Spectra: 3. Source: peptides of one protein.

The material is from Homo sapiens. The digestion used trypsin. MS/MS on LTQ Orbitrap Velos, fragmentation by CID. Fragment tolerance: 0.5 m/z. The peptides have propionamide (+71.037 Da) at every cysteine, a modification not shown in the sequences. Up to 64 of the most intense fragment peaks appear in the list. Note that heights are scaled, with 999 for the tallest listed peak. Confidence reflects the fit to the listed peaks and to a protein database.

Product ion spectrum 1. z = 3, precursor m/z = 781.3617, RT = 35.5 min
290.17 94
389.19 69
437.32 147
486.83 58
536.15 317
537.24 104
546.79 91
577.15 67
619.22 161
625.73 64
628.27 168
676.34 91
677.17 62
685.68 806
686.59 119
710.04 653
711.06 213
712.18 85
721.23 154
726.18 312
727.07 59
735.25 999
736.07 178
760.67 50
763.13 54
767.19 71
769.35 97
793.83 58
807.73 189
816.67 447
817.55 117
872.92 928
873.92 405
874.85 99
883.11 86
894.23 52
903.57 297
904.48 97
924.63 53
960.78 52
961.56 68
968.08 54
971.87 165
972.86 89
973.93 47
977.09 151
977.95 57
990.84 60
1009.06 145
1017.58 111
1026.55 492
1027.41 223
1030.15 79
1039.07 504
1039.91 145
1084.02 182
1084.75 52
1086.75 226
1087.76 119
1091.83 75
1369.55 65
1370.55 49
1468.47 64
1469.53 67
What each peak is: b13(2+) at 735.25 | y6 at 872.92 | b12(2+) at 685.68 | y5 at 710.04 | y17(2+) at 1039.07 | b17(2+) at 1026.55 | b14(2+) at 816.67 | y6 isotope at 873.92 | y4 at 536.15 | b13-18(2+) at 726.18 | b15(2+) at 903.57 | y5 isotope at 711.06 | b14-18(2+) at 807.73 | b18(2+) at 1084.02 | b11(2+) at 628.27 | b11-18(2+) at 619.22 | b16(2+) at 977.09 | y6(2+) at 437.32 | y4 isotope at 537.24 | y2 at 290.17 | b10(2+) at 546.79 | y10(2+) at 676.34 | y14(2+) at 883.11 | y3 at 389.19 | y15(2+) at 961.56 | b5 at 577.15 | b13 at 1469.53 | y9(2+) at 625.73
Leading candidate: TYGVRPSTETYDVYCFVDR - very strong

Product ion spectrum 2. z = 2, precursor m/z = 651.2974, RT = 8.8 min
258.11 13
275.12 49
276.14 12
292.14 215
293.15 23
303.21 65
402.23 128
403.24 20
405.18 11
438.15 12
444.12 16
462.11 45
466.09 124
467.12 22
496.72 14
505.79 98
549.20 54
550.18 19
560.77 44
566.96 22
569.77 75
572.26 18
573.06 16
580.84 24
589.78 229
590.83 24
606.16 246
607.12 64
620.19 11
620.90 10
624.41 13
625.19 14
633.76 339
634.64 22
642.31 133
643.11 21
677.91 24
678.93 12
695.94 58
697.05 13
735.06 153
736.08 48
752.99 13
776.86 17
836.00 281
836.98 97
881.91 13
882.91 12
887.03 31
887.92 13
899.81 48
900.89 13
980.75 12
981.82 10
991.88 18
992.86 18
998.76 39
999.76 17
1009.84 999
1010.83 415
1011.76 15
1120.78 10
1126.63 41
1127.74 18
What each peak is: y5 at 606.16 | b2 at 292.14 | b6-18 or y6 at 735.06 | parent-18(2+) at 642.31 | y3 at 402.23 | b3 at 466.09 | y8(2+) at 505.79 | y9(2+) at 569.77 | y2 at 303.21 | y5 isotope at 607.12 | b2-17 at 275.12 | y9-18(2+) at 560.77 | b4 at 566.96 | b3 isotope at 467.12 | y3 isotope at 403.24
Leading candidate: YQCTEGFVQR - very strong

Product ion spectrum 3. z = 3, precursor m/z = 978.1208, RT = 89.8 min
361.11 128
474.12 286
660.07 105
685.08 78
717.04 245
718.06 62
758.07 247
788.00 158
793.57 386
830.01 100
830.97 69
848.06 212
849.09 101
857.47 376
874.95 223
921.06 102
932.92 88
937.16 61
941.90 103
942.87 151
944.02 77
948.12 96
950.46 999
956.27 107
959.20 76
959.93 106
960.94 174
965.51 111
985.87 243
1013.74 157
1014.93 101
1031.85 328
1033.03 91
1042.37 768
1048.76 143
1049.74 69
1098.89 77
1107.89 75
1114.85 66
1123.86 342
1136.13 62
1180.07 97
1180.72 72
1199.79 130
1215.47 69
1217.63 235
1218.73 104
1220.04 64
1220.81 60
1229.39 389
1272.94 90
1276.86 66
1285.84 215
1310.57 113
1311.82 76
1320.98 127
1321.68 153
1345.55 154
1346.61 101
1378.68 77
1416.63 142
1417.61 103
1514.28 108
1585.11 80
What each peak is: y16(2+) at 950.46 | y14(2+) at 793.57 | y15(2+) at 857.47 | y4 at 474.12 | y13(2+) at 758.07 | y6 at 717.04 | y8 at 874.95 | b8 at 848.06 | y7 at 788.00 | b24(2+) at 1321.68 | y3 at 361.11 | y5 at 660.07 | b8 isotope at 849.09 | b8-18 at 830.01 | b7 at 685.08 | y20(2+) at 1180.72 | y6 isotope at 718.06
Leading candidate: LATTGQLYLAWQAGM(ox)DM(ox)CSAGWLADR - very strong

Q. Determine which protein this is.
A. Aggrecan core protein (ACAN, P16112).